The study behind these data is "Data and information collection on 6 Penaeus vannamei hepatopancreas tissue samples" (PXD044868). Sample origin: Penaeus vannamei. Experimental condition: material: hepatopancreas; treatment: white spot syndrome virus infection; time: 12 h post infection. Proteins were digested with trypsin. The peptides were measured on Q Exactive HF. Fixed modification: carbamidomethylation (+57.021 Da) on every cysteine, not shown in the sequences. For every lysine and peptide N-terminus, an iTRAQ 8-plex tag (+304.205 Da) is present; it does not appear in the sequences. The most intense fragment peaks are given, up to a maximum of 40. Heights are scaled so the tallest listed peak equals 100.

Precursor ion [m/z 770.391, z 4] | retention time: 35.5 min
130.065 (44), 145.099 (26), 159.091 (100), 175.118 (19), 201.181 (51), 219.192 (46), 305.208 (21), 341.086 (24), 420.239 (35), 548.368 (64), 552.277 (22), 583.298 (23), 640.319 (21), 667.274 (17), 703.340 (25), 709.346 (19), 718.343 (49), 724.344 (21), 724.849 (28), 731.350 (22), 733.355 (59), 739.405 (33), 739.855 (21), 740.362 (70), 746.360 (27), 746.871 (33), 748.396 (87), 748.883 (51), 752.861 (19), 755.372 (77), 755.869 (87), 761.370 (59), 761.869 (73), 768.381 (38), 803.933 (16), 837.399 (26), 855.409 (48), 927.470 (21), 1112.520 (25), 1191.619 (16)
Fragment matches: y2 at 548.368, y10^2+ at 927.470, b1 at 420.239, b2 at 583.298, b3 at 640.319, b4 at 768.381, b5 at 855.409, b7 at 1112.520, y7-H2O^2+ at 739.405, y8-NH3^2+ at 803.933, b5-H2O at 837.399, imm W at 159.091, cleaved tag at 305.208
Ranked matches:
  DYGQSWALDDQPCEEKPK - 90%
PTMs: only the fixed ones | Molecular formula: C114[13C]21H208N33[15N]3O43S | Monoisotopic mass: 3077.5532 Da | Backbone bonds with an ion: 8 of 17 | Protein: Putative hemocytin (C7M84_019118, A0A3R7P7D5) | Precursor neutral mass: 3077.535 Da | Stretches of unproven order: W6-A7, D9-K16, P17-K18